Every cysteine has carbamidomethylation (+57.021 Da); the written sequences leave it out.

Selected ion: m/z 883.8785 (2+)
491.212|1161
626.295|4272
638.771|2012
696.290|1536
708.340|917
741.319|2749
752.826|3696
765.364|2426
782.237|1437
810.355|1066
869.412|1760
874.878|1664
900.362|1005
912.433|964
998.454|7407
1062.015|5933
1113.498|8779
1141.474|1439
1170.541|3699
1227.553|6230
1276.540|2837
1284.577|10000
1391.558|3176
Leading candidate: FDLDYDEKDSSYNR
Posterior probability: 99%
Chemical formula: C76H107N19O30; Error: -0.4 ppm; Share of listed intensity explained: 57%; Precursor neutral mass: 1765.742 Da
Peaks accounted for:
  491.212 b4
  626.295 y5
  638.771 y10²⁺
  696.290 y11²⁺
  741.319 y6
  752.826 y12²⁺
  810.355 y13²⁺
  869.412 y7
  874.878 precursor-H2O²⁺
  998.454 y8
  1113.498 y9
  1141.474 b9
  1276.540 y10
  1391.558 y11

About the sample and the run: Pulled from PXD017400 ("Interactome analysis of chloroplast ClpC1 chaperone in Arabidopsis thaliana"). The specimen is from Arabidopsis thaliana. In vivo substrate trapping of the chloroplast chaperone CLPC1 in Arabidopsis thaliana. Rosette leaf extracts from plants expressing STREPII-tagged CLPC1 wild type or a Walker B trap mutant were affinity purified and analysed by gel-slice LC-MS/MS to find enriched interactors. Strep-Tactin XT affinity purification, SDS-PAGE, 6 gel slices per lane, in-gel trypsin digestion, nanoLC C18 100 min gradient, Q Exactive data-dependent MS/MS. Proteolysis was carried out with trypsin. The instrument used was Q Exactive.